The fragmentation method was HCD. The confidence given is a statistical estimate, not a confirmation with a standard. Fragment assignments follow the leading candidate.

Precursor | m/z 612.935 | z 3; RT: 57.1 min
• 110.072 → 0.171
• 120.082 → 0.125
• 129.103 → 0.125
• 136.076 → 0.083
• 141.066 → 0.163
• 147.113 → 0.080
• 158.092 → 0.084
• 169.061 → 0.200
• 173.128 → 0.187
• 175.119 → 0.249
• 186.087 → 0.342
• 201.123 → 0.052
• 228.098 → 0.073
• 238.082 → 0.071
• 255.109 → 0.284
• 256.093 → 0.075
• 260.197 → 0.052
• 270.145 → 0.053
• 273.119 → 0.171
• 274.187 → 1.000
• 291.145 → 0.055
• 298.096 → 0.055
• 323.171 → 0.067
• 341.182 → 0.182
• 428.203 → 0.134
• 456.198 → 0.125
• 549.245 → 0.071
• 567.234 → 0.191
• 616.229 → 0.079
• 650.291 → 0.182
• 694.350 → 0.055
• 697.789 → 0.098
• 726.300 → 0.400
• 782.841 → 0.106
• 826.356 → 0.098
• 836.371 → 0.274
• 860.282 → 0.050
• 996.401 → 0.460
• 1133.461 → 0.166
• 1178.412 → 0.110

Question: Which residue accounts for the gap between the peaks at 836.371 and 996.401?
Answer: Spacing 160.030 -> cysteine (C) with carbamidomethylation, residue mass 160.031.

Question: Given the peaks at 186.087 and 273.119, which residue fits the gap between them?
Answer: Gap of 87.032 observed, consistent with residue mass 87.032 for serine (S).

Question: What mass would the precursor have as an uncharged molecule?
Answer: It comes to 1835.783 Da, via (m/z − 1.00728) × 3.

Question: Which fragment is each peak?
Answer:
175.119  y1 +R
274.187  y2 +V
549.245  y4 +C[+57.0215]D
650.291  y5 +T
836.371  y6 +W
996.401  y7 +C[+57.0215]
1133.461  y8 +H
567.234  y8++
697.789  y11++ +GGF
726.300  y12++ +G
782.841  y13++ +L
826.356  y14++ +S
186.087  b2 +AN
273.119  b3 +S
169.061  b2-NH3
255.109  b3-H2O
256.093  b3-NH3
158.092  a2
173.128  int SL-CO
201.123  int SL
298.096  int HC[+57.0215]
110.072  immonium H
120.082  immonium F

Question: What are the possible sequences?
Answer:
1. ANSLGGGFHC[+57.0215]WTC[+57.0215]DVR, 0.99

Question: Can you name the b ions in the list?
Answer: b2 and b3.

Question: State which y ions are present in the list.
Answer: y1, y2, y4, y5, y6, y7, y8, y11, y12, y13 and y14.

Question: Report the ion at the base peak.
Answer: The annotation at m/z 274.187 is y2, which stands for the last 2 residues (VR), charge 1+.

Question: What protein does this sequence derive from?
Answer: Glycine amidinotransferase, mitochondrial (GATM, P50440), residues 398 to 413.